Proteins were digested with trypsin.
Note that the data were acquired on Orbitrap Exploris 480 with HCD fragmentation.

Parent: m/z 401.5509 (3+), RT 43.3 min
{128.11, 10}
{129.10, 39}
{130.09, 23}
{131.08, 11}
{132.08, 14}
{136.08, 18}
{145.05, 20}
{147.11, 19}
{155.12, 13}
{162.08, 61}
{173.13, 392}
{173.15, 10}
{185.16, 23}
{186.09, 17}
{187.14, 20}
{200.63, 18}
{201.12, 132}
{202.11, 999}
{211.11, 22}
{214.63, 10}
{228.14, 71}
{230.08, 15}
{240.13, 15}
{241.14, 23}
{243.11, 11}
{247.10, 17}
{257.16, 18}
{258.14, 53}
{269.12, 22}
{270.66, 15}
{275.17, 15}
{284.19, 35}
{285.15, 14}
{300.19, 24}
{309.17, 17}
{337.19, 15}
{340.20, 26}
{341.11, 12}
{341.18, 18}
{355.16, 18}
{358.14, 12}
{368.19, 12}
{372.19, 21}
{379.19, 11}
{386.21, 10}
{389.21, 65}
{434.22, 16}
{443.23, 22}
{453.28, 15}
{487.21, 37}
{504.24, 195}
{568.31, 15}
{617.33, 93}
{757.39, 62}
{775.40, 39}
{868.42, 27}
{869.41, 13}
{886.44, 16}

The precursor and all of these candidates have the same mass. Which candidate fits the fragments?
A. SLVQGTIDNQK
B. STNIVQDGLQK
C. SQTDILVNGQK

It's A: SLVQGTIDNQK.

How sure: firm, 99%
Annotated peaks: 129.10 is y1-H2O+, 130.09 is y1-NH3+, 147.11 is y1+, 173.13 is a2+, 186.09 is internal QG, 201.12 is b2+, 228.14 is internal VQ, 230.08 is internal DN, 243.11 is internal NQ, 257.16 is y2-H2O+, 258.14 is y2-NH3+, 275.17 is y2+, 285.15 is internal VQG, 300.19 is b3+, 309.17 is y5++, 358.14 is internal DNQ, 372.19 is y3-NH3+, 379.19 is y7-H2O++, 386.21 is internal VQGT, 389.21 is y3+, 443.23 is y8-H2O++, 487.21 is y4-NH3+, 504.24 is y4+, 568.31 is b6-H2O+, 617.33 is y5+, 757.39 is y7-H2O+, 775.40 is y7+